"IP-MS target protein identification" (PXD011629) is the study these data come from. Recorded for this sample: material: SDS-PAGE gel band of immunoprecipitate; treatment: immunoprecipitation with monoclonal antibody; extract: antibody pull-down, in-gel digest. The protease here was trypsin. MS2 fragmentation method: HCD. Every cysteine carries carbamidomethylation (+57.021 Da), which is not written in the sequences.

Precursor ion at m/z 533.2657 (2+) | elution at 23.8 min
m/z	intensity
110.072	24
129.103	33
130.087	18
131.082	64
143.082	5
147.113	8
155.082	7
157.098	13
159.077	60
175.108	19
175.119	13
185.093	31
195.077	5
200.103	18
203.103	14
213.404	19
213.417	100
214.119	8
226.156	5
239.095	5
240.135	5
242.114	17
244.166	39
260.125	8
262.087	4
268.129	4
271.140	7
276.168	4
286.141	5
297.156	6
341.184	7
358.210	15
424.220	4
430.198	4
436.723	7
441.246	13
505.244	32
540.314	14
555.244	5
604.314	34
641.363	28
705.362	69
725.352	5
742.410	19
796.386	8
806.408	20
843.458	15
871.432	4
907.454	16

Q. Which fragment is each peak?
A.
- 147.113: y1
- 244.166: y2
- 358.210: y3
- 505.244: y4
- 604.314: y5
- 705.362: y6
- 806.408: y7
- 907.454: y8
- 159.077: b2
- 260.125: b3
- 129.103: y1-H2O
- 130.087: y1-NH3
- 226.156: y2-H2O
- 341.184: y3-NH3
- 441.246: y4-CH4SO
- 540.314: y5-CH4SO
- 641.363: y6-CH4SO
- 742.410: y7-CH4SO
- 843.458: y8-CH4SO
- 242.114: b3-H2O
- 131.082: a2
- 175.108: internal-TT-CO
- 185.093: internal-TT-H2O
- 203.103: internal-TT
- 262.087: internal-M[Oxidation]N

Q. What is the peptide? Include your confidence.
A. SATTTVM[Oxidation]NPK, probability 0.99

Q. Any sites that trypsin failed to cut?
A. Count: 0.

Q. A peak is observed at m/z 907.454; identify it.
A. m/z 907.454 is due to y8, that is, the last 8 residues (TTTVMNPK), charge 1+.

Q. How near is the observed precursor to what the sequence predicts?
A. m/z (calc) = 533.2659; error = -0.3 ppm.